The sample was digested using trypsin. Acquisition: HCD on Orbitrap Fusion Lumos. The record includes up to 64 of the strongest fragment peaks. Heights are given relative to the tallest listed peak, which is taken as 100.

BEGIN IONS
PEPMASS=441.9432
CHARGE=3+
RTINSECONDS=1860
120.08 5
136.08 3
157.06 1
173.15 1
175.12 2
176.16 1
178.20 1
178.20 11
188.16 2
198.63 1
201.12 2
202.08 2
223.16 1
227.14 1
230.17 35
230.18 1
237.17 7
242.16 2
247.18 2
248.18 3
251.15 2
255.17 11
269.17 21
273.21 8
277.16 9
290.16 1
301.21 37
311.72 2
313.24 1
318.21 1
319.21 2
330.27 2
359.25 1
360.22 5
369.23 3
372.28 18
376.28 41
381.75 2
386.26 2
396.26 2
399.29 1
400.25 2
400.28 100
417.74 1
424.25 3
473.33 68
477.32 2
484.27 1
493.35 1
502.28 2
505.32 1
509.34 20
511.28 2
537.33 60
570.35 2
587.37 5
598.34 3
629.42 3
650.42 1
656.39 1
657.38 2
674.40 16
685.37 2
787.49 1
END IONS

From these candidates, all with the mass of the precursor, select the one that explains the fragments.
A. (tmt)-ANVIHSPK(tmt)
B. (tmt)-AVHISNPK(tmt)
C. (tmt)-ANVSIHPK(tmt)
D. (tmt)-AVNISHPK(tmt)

Option B.

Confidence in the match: 99%
Fragment annotation: 400.28 [b2]; 473.33 [y2]; 537.33 [b3]; 376.28 [y1]; 301.21 [b1]; 230.17 [cleaved tag]; 269.17 [b3++]; 509.34 [a3]; 372.28 [a2]; 674.40 [y4]; 273.21 [a1]; 237.17 [y2++]; 587.37 [y3]; 360.22 [b5-H2O++]; 369.23 [b5++]; 657.38 [y4-NH3]; 570.35 [y3-NH3]; 202.08 [int SN]; 201.12 [int IS]; 251.15 [int HI]; 417.74 [b6-NH3++]; 656.39 [y4-H2O]; 650.42 [b4]; 223.16 [int HI-CO]; 359.25 [y1-NH3]; 787.49 [y5]